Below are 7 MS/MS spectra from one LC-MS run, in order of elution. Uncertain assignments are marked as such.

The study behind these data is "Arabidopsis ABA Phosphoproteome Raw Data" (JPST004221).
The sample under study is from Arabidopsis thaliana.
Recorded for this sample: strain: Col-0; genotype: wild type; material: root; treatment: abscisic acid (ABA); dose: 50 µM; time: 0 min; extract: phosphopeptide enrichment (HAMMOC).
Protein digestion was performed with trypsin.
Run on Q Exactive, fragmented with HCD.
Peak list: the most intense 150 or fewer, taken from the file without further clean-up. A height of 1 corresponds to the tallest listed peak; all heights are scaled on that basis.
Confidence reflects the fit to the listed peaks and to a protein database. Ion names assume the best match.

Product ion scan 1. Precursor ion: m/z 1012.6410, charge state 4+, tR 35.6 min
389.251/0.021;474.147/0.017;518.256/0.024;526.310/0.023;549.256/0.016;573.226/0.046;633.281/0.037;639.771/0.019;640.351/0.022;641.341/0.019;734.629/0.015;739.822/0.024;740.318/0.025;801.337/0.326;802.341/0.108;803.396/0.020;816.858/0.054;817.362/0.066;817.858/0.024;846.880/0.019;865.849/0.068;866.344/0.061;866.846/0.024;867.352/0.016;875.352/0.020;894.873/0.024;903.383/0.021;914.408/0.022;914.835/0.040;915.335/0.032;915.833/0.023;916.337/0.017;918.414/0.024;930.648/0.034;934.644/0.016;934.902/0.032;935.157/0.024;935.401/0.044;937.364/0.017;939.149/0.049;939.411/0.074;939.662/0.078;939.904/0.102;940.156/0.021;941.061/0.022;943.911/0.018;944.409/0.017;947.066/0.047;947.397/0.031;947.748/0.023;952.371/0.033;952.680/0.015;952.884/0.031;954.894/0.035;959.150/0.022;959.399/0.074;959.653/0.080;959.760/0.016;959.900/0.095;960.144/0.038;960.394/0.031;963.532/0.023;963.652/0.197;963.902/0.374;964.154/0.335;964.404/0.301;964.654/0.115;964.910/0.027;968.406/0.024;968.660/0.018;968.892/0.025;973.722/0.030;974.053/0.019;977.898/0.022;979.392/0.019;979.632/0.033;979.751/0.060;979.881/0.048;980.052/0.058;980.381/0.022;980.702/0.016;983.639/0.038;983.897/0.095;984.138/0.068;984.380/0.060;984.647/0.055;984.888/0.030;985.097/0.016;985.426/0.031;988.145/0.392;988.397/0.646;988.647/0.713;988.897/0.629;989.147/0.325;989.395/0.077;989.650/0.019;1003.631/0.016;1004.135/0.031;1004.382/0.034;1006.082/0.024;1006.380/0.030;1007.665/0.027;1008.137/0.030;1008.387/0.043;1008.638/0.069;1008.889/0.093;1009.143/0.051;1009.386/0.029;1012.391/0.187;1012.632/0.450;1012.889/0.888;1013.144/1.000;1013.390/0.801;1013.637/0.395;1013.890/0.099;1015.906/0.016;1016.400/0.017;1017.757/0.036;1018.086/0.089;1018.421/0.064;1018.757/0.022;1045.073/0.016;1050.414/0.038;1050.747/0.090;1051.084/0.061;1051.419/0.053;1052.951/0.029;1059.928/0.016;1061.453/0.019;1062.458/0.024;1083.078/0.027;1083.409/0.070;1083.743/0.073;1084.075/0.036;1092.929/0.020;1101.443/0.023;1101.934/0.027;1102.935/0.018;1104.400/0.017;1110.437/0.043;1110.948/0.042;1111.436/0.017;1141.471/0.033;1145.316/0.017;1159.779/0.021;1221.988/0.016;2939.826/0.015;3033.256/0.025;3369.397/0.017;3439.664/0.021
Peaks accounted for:
- y3, 389.251
- y4, 526.310
- y5, 640.351
- y12 2+, 549.256
- y19 2+, 914.835
- y21 2+, 1008.889
- y32 3+, 1083.078
- b5, 573.226
- b7, 801.337
- b10, 1141.471
- b11 2+, 639.771
- b16 2+, 894.873
- b17 2+, 952.371
- b19 2+, 1059.928
- b20 2+, 1110.437
- y19-H3PO4 2+, 865.849
- y21-H3PO4 2+, 959.900
- b17-H3PO4 2+, 903.383
- b20-H3PO4 2+, 1061.453
- b20-H2O 2+, 1101.443
- b23-H3PO4 2+, 1221.988
- p-H3PO4 4+, 988.145
- p-H2O 4+, 1008.137
- p-NH3 4+, 1008.387
- b7 iso1, 802.341
- y19-H3PO4 2+ iso1, 866.344
- y19-H3PO4 2+ iso2, 866.846
- y19-H3PO4 2+ iso3, 867.352
- y19 2+ iso1, 915.335
- y19 2+ iso2, 915.833
- y19 2+ iso3, 916.337
- y21-H3PO4 2+ iso1, 960.394
- p-H3PO4 4+ iso1, 988.397
- p-H3PO4 4+ iso2, 988.647
- p-H3PO4 4+ iso3, 988.897
- p-NH3 4+ iso1, 1008.638
- y21 2+ iso1, 1009.386
- y32 3+ iso1, 1083.409
- y32 3+ iso2, 1083.743
- y32 3+ iso3, 1084.075
- b20 2+ iso1, 1110.948
Peptide: DRDADIDPNEHSS(ph)AGKDQSTPGS(ph)GGES(ph)GGGGGGDNHITR
Reliability: 45%
Competing matches: DRDADIDPNEHS(ph)SAGKDQSTPGS(ph)GGES(ph)GGGGGGDNHITR 40%; another sequence or form 15%
The peaks do not settle the modification site.

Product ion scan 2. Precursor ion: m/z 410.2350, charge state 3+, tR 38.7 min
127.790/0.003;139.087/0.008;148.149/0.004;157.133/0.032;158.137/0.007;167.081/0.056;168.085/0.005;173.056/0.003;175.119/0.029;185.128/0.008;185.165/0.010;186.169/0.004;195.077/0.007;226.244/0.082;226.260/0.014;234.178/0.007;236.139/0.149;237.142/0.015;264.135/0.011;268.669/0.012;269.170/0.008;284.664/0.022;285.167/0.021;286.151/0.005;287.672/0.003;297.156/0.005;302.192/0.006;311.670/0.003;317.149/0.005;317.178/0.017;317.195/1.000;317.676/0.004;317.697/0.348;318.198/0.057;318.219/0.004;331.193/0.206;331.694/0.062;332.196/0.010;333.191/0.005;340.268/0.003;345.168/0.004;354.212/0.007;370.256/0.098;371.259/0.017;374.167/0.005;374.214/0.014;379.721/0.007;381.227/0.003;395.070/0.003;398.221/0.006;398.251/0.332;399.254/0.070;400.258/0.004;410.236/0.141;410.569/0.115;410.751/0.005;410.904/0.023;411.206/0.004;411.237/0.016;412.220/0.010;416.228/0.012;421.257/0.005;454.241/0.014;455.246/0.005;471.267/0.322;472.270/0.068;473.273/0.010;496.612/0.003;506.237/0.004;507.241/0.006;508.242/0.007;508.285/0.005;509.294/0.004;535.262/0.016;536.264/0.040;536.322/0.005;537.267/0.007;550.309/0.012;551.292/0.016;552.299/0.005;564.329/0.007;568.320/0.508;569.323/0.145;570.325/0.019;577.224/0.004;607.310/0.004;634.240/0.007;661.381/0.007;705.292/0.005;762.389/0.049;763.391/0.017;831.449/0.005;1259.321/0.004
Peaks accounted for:
- y1, 175.119
- y3, 374.214
- y4, 471.267
- y4 2+, 236.139
- y5, 568.320
- y5 2+, 284.664
- y6 2+, 333.191
- y8, 831.449
- y8 2+, 416.228
- b4, 398.251
- b6, 564.329
- b7, 661.381
- b7 2+, 331.193
- b8 2+, 379.721
- y2-H2O, 285.167
- y2-NH3, 286.151
- y4-NH3, 454.241
- y5-NH3, 551.292
- b4-NH3, 381.227
- a4, 370.256
- p 3+, 410.236
- internal PS(-h2o)-CO, 139.087
- internal PS(-h2o), 167.081
- internal PS(-h2o)P, 264.135
- internal PAQ, 297.156
- internal PS(-h2o) iso1, 168.085
- b7 2+ iso1, 331.694
- b7 2+ iso2, 332.196
- a4 iso1, 371.259
- b4 iso1, 399.254
- b4 iso2, 400.258
- p 3+ iso1, 410.569
- p 3+ iso2, 410.904
- p 3+ iso3, 411.237
- y4-NH3 iso1, 455.246
- y4 iso1, 472.270
- y4 iso2, 473.273
- y5-NH3 iso1, 552.299
- y5 iso1, 569.323
- y5 iso2, 570.325
Peptide: RAGLPS(-h2o)PPPAQR
Reliability: 40%
Competing matches: another sequence or form 60%

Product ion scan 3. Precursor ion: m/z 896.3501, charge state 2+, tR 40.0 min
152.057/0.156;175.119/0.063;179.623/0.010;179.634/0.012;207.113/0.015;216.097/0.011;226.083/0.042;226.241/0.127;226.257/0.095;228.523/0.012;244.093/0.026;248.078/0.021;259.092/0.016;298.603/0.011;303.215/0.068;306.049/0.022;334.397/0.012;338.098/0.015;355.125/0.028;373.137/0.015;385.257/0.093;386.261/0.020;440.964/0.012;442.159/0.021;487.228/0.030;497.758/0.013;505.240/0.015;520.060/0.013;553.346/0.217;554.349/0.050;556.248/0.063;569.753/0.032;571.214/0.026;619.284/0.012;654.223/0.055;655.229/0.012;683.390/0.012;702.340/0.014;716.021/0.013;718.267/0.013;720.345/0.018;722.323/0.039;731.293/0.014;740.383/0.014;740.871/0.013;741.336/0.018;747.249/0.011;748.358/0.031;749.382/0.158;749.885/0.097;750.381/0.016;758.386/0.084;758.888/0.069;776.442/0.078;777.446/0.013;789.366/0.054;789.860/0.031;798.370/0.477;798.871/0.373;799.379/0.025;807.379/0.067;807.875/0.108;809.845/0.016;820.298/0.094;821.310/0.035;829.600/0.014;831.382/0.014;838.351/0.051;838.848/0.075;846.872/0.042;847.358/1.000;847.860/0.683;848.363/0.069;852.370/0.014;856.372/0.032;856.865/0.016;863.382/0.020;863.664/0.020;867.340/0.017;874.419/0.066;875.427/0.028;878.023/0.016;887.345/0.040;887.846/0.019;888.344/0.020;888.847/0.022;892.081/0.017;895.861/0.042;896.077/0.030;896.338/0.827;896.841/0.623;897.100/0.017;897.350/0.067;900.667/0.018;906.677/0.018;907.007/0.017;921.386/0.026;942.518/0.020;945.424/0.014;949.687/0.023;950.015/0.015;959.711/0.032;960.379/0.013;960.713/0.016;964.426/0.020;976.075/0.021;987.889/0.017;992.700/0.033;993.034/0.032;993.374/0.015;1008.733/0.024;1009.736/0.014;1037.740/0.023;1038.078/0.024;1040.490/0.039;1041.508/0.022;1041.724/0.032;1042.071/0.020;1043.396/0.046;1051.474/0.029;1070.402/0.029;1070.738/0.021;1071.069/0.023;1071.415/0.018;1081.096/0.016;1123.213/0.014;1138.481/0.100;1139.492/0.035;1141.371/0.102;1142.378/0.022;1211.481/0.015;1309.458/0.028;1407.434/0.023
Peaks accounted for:
- y1, 175.119
- y3, 385.257
- y5, 553.346
- y6, 720.345
- y8, 874.419
- y10, 1138.481
- y12 2+, 731.293
- b4, 487.228
- b5, 654.223
- b12, 1407.434
- y6-H2O, 702.340
- y8-H3PO4, 776.442
- y10-H3PO4, 1040.490
- b5-H3PO4, 556.248
- b7-H3PO4, 820.298
- b10-H3PO4, 1141.371
- b12-H3PO4, 1309.458
- p-H3PO4 2+, 847.358
- p-H2O 2+, 887.345
- internal NE-CO, 216.097
- internal NE-H2O, 226.083
- internal NE, 244.093
- y3 iso1, 386.261
- y5 iso1, 554.349
- b5 iso1, 655.229
- y8-H3PO4 iso1, 777.446
- p-H3PO4 2+ iso1, 847.860
- p-H3PO4 2+ iso2, 848.363
- y8 iso1, 875.427
- p-H2O 2+ iso1, 887.846
- p-H2O 2+ iso2, 888.344
- p-H2O 2+ iso3, 888.847
- y10 iso1, 1139.492
- b10-H3PO4 iso1, 1142.378
Peptide: SNERS(ph)PS(ph)PGS(ph)PAPLR
Reliability: 98%
Error: +3.6 ppm | Cleavages seen: 8 of 14

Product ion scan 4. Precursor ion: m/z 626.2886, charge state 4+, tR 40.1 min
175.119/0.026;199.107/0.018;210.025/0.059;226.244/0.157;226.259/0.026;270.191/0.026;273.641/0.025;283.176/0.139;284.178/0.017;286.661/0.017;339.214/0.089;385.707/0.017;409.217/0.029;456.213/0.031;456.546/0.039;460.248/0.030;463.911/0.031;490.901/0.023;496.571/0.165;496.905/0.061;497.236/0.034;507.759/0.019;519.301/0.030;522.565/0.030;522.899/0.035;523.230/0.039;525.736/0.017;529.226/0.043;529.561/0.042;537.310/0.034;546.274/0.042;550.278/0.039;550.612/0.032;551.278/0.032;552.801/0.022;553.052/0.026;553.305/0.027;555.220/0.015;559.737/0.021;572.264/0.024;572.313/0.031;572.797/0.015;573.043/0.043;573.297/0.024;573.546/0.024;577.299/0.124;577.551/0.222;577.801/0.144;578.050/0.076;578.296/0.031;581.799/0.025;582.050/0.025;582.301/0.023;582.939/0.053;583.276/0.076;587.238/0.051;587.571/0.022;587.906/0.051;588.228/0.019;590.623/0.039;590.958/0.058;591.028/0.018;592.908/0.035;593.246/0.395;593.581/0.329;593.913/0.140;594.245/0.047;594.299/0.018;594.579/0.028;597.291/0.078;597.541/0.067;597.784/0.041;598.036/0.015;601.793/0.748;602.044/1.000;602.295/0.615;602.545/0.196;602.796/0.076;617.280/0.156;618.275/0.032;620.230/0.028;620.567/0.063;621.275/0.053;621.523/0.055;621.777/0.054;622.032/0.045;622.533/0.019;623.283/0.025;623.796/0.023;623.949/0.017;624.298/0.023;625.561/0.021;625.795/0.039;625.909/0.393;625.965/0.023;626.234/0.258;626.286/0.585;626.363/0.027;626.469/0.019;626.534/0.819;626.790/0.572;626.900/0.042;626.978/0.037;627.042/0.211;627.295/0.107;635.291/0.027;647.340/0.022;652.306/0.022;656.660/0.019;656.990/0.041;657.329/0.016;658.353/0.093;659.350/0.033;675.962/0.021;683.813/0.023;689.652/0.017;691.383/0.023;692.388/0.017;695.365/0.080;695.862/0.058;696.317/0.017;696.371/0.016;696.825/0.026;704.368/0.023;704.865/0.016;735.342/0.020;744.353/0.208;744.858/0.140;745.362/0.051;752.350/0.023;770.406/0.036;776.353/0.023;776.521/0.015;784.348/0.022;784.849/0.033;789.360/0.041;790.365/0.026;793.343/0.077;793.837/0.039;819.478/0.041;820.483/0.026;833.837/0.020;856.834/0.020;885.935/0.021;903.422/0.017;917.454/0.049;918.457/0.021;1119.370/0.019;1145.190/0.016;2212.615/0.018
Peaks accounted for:
- y1, 175.119
- y4, 460.248
- y6, 658.353
- y14 2+, 793.343
- y14 3+, 529.226
- y17 3+, 623.283
- b2, 270.191
- b5, 635.291
- b7, 789.360
- b8, 917.454
- b9 2+, 507.759
- y9-H3PO4 2+, 525.736
- y11-H3PO4 2+, 623.796
- y12-H3PO4 2+, 652.306
- y14-H3PO4 2+, 744.353
- y14-H2O 2+, 784.348
- b3-H3PO4, 339.214
- b5-H3PO4, 537.310
- b5-H2O, 617.280
- b7-H3PO4, 691.383
- b8-H3PO4, 819.478
- b14-H2O 2+, 752.350
- p-H3PO4 4+, 601.793
- p-H2O 4+, 621.777
- p-NH3 4+, 622.032
- p 4+, 626.286
- internal PGK, 283.176
- internal PGK iso1, 284.178
- y14 3+ iso1, 529.561
- p-H3PO4 4+ iso1, 602.044
- p-H3PO4 4+ iso2, 602.295
- p-H3PO4 4+ iso3, 602.545
- y11-H3PO4 2+ iso1, 624.298
- p 4+ iso1, 626.534
- p 4+ iso2, 626.790
- p 4+ iso3, 627.042
- y6 iso1, 659.350
- b7-H3PO4 iso1, 692.388
- y14-H3PO4 2+ iso1, 744.858
- y14-H3PO4 2+ iso2, 745.362
- y14-H2O 2+ iso1, 784.849
- b7 iso1, 790.365
- b8-H3PO4 iso1, 820.483
- b8 iso1, 918.457
Peptide: RIS(ph)PTPGKPSGPVS(ph)RS(ph)PTPTSR
Reliability: 80%
Competing matches: RIS(ph)PTPGKPSGPVSRS(ph)PT(ph)PTSR 5%
The peaks do not settle the modification site.

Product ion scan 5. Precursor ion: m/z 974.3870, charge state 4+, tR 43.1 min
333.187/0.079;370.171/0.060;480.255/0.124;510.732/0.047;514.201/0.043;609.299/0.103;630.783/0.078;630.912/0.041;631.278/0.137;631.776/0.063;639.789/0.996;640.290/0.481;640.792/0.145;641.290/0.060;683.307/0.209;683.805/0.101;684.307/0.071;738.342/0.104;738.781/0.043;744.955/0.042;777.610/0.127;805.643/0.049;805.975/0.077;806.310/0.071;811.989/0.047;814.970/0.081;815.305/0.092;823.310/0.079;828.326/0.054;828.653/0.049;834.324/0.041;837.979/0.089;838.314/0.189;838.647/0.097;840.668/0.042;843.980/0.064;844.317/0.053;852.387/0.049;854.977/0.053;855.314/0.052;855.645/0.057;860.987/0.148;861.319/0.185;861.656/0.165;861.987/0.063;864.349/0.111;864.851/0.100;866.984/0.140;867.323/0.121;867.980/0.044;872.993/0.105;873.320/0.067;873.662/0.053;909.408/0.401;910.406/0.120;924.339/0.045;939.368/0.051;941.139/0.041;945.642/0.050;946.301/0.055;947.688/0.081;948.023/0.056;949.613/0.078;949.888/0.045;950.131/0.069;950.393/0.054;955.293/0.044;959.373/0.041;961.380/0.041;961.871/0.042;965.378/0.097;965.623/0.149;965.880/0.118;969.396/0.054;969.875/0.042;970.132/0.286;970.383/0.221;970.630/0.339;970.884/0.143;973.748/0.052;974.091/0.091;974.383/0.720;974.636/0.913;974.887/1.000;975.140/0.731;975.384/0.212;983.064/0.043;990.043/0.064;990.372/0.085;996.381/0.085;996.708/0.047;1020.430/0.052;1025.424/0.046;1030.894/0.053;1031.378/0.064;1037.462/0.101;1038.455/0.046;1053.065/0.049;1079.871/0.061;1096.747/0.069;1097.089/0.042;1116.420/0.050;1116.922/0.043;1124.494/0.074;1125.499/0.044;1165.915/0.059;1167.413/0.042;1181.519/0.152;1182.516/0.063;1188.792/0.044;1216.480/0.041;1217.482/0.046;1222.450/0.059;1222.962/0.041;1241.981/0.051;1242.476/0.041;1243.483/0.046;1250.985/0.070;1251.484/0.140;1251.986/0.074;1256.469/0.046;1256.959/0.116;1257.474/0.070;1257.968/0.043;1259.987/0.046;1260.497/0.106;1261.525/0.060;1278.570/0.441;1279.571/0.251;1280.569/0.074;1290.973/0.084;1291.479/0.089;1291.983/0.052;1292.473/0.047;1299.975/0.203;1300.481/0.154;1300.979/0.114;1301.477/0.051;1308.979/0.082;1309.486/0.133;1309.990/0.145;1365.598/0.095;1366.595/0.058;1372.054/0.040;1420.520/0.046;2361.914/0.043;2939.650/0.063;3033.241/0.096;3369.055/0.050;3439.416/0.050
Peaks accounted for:
- y3, 333.187
- y4, 480.255
- y5, 609.299
- y6, 738.342
- y7, 852.387
- y8, 909.408
- y9, 1037.462
- y10, 1124.494
- y11, 1181.519
- y12, 1278.570
- y12 2+, 639.789
- y13, 1365.598
- y13 2+, 683.307
- b5, 514.201
- b8, 823.310
- b14 2+, 738.781
- b23 3+, 843.980
- b24 2+, 1308.979
- b24 3+, 872.993
- b26 3+, 924.339
- b30 3+, 1053.065
- y9-NH3, 1020.430
- y12-H2O 2+, 630.783
- y12-NH3 2+, 631.278
- b19-H2O 2+, 1030.894
- b19-NH3 2+, 1031.378
- b21-H2O 2+, 1116.420
- b23-H3PO4 2+, 1216.480
- b23-H2O 2+, 1256.469
- b23-NH3 2+, 1256.959
- b24-H3PO4 2+, 1259.987
- b24-H2O 2+, 1299.975
- b27-H2O 2+, 1420.520
- p-H3PO4 4+, 949.888
- p-H2O 4+, 969.875
- p-NH3 4+, 970.132
- p 4+, 974.383
- internal PGSQ, 370.171
- y12-NH3 2+ iso1, 631.776
- y12 2+ iso1, 640.290
- y12 2+ iso2, 640.792
- y12 2+ iso3, 641.290
- y13 2+ iso1, 683.805
- y13 2+ iso2, 684.307
- b23 3+ iso1, 844.317
- b24 3+ iso1, 873.320
- b24 3+ iso2, 873.662
- y8 iso1, 910.406
- p-H3PO4 4+ iso1, 950.131
- p-NH3 4+ iso1, 970.383
- p-NH3 4+ iso2, 970.630
- p-NH3 4+ iso3, 970.884
- p 4+ iso1, 974.636
- p 4+ iso2, 974.887
- p 4+ iso3, 975.140
- b21-H2O 2+ iso1, 1116.922
- y10 iso1, 1125.499
- y11 iso1, 1182.516
- b24-H3PO4 2+ iso1, 1260.497
- y12 iso1, 1279.571
- y12 iso2, 1280.569
- b24-H2O 2+ iso1, 1300.481
- b24-H2O 2+ iso2, 1300.979
- b24-H2O 2+ iso3, 1301.477
- b24 2+ iso1, 1309.486
- b24 2+ iso2, 1309.990
- y13 iso1, 1366.595
Peptide: GFN(deam)GHGHDEHGSQDERDSDGNLS(ph)SPGSQGNEEFGTR
Reliability: 90%
Error: +0.5 ppm | Cleavages seen: 14 of 35

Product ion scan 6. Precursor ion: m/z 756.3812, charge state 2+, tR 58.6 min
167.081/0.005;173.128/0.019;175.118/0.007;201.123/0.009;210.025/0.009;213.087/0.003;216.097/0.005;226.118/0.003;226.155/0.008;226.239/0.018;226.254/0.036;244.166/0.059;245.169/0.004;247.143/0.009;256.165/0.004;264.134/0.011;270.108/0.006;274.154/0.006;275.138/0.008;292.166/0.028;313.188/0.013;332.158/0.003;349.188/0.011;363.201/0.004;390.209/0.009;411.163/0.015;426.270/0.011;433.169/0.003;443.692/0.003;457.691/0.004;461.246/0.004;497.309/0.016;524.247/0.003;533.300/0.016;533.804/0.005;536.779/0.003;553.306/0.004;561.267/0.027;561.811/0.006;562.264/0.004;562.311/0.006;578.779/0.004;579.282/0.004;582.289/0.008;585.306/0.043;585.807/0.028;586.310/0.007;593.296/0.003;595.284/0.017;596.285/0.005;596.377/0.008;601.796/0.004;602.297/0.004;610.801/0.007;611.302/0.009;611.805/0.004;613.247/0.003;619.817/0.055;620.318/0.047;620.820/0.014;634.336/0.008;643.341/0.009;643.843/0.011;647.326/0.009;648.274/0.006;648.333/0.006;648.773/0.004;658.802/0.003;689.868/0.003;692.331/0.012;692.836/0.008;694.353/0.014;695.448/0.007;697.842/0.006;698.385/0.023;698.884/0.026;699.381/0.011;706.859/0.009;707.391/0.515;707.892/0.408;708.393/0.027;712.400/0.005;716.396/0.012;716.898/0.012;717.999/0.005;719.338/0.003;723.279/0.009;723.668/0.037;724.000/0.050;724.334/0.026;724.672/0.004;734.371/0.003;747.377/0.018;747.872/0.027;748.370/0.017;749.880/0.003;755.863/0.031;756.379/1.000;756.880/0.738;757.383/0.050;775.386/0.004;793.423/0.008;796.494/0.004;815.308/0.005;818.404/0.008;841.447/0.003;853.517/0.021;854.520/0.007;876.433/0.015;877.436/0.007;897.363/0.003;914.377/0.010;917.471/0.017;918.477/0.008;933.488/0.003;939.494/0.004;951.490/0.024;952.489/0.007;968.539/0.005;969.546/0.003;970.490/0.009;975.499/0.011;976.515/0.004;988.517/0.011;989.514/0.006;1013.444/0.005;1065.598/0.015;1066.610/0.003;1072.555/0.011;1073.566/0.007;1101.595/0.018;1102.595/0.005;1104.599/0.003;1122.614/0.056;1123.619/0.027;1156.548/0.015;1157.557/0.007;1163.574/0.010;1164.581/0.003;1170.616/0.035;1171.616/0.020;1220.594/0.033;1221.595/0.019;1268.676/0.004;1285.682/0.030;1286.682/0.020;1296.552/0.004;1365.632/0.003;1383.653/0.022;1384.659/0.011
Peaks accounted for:
- y2, 244.166
- y3, 411.163
- y4, 524.247
- y5, 595.284
- y6, 694.353
- y7, 793.423
- y9, 951.490
- y11, 1163.574
- y11 2+, 582.289
- y12, 1220.594
- y12 2+, 610.801
- y13, 1383.653
- y13 2+, 692.331
- b2, 292.166
- b3, 349.188
- b5, 561.267
- b7, 719.338
- b8, 818.404
- b9, 917.471
- b10, 988.517
- b11, 1101.595
- y2-H2O, 226.155
- y3-H3PO4, 313.188
- y4-H3PO4, 426.270
- y5-H3PO4, 497.309
- y6-H3PO4, 596.377
- y7-H3PO4, 695.448
- y8-H3PO4, 796.494
- y9-H3PO4, 853.517
- y9-H2O, 933.488
- y10-H3PO4, 968.539
- y11-H3PO4, 1065.598
- y11-H3PO4 2+, 533.300
- y12-H3PO4, 1122.614
- y12-H3PO4 2+, 561.811
- y12-H2O 2+, 601.796
- y13-H3PO4, 1285.682
- y13-H3PO4 2+, 643.341
- b2-H2O, 274.154
- b2-NH3, 275.138
- b3-NH3, 332.158
- b12-H3PO4, 1170.616
- b13-H3PO4 2+, 634.336
- p-H3PO4 2+, 707.391
- p-H2O 2+, 747.377
- p-NH3 2+, 747.872
- p 2+, 756.379
- internal TV-CO, 173.128
- internal TV, 201.123
- internal PD, 213.087
- internal GPD, 270.108
- internal YGPD, 433.169
- y2 iso1, 245.169
- y11-H3PO4 2+ iso1, 533.804
- y12-H3PO4 2+ iso1, 562.311
- y5 iso1, 596.285
- y12-H2O 2+ iso1, 602.297
- y12 2+ iso1, 611.302
- y12 2+ iso2, 611.805
- y13-H3PO4 2+ iso1, 643.843
- y13 2+ iso1, 692.836
- p-H3PO4 2+ iso1, 707.892
- p-H3PO4 2+ iso2, 708.393
- p-NH3 2+ iso1, 748.370
- p 2+ iso1, 756.880
- p 2+ iso2, 757.383
- y9-H3PO4 iso1, 854.520
- b9 iso1, 918.477
- y9 iso1, 952.489
- y10-H3PO4 iso1, 969.546
- b10 iso1, 989.514
- y11-H3PO4 iso1, 1066.610
- b11 iso1, 1102.595
- y12-H3PO4 iso1, 1123.619
- y11 iso1, 1164.581
- b12-H3PO4 iso1, 1171.616
- y12 iso1, 1221.595
- y13-H3PO4 iso1, 1286.682
- y13 iso1, 1384.659
Peptide: KYGPDGTVVALS(ph)PK
Reliability: 99%
Error: +3.0 ppm | Cleavages seen: 10 of 13

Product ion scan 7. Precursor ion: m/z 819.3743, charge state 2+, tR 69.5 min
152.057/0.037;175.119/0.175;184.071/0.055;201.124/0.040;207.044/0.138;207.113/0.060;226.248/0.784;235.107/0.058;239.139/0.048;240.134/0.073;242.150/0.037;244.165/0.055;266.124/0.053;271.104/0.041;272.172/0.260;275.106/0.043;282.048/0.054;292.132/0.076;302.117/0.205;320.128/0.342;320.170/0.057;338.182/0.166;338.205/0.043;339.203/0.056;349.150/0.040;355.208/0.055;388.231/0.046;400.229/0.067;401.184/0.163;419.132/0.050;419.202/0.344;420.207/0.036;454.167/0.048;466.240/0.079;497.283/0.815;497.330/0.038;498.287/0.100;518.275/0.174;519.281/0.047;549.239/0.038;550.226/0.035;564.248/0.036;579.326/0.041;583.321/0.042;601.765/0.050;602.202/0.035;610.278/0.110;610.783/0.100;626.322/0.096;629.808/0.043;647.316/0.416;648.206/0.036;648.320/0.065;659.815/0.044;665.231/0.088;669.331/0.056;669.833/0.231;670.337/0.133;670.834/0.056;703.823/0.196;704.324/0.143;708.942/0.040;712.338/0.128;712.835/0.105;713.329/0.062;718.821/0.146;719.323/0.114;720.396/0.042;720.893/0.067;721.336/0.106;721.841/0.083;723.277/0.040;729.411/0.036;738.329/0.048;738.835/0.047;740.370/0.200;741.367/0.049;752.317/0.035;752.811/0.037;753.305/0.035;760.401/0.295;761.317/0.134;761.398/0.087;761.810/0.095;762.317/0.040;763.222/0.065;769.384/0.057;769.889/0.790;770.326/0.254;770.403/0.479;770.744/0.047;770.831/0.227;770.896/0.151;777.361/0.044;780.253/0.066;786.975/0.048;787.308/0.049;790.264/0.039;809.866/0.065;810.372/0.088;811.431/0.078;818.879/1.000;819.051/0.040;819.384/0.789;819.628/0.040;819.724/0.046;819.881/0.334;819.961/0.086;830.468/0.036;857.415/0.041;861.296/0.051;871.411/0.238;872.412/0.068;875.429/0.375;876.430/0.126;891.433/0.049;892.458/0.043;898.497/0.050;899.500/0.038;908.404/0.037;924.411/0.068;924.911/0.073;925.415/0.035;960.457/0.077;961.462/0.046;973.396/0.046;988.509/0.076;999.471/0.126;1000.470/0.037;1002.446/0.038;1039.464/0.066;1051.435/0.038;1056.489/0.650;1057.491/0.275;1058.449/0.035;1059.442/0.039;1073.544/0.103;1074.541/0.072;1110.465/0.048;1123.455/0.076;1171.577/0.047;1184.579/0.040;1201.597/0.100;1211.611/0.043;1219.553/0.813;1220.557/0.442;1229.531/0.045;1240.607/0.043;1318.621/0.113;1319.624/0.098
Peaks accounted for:
- y1, 175.119
- y3, 388.231
- y6, 647.316
- y7, 760.401
- y8, 891.433
- y12 2+, 718.821
- b2, 201.124
- b3, 338.182
- b4, 466.240
- b5, 579.326
- y9-H3PO4, 960.457
- y10-H3PO4, 1073.544
- y11-H3PO4, 1201.597
- y12-H3PO4 2+, 669.833
- b3-H2O, 320.170
- p-H3PO4 2+, 769.889
- p-H2O 2+, 809.866
- p-NH3 2+, 810.372
- p 2+, 818.879
- y6 iso1, 648.320
- y12-H3PO4 2+ iso1, 670.337
- y12-H3PO4 2+ iso2, 670.834
- y12 2+ iso1, 719.323
- y7 iso1, 761.398
- p 2+ iso1, 819.384
- p 2+ iso2, 819.881
- y9-H3PO4 iso1, 961.462
- y10-H3PO4 iso1, 1074.541
Peptide: SIHQLS(ph)MLGSDNVR as its M+1 isotope
Reliability: 90%
Cleavages seen: 9 of 13